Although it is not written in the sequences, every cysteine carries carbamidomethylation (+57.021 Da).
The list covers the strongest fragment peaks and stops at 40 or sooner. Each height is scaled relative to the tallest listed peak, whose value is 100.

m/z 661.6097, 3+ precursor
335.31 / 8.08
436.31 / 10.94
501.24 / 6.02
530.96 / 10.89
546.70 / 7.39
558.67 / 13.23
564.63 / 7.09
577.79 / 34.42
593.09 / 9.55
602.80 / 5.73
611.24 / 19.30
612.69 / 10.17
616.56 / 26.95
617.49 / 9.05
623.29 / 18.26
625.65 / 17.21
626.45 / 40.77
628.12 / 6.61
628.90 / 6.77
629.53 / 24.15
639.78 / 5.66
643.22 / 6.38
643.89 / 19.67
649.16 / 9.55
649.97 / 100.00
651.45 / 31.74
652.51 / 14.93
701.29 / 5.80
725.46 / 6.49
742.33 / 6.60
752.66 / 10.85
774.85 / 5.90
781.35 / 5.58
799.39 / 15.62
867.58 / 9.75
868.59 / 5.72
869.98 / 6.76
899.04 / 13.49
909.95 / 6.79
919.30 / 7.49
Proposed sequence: ADS(+79.97)FKGISDDDSTQTGMK 95%
Molecular formula: C77H124N21O36PS
Theoretical neutral mass: 1981.7976 Da
Error: +4.9 ppm
Cleavages seen: 8 of 17
Taxon: Arabidopsis thaliana
Measured neutral mass: 1981.807 Da
Interpreted peaks: 616.56 -> b11^2+, 611.24 -> b12-98^2+ or b5-18, 799.39 -> b7, 899.04 -> y16^2+, 558.67 -> b10^2+, 436.31 -> y4, 752.66 -> y7, 867.58 -> y8, 593.09 -> y11^2+, 335.31 -> y3, 919.30 -> b17^2+, 909.95 -> b17-18^2+, 869.98 -> b17-98^2+, 742.33 -> y14^2+, 725.46 -> b14-98^2+, 501.24 -> b4

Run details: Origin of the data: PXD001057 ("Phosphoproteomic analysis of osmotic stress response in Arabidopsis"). Sample species: Arabidopsis thaliana. Recorded for this sample: strain: Columbia-0; genotype: wild type; time: 10 d growth, 5 min treatment; medium: modified Murashige and Skoog liquid medium with 1% sucrose; extract: soluble fraction, phosphopeptides enriched by TiO2; fraction: SCX fraction 8. The instrument in this experiment was LTQ Orbitrap. The fragment scans are low resolution (about ±0.5 m/z).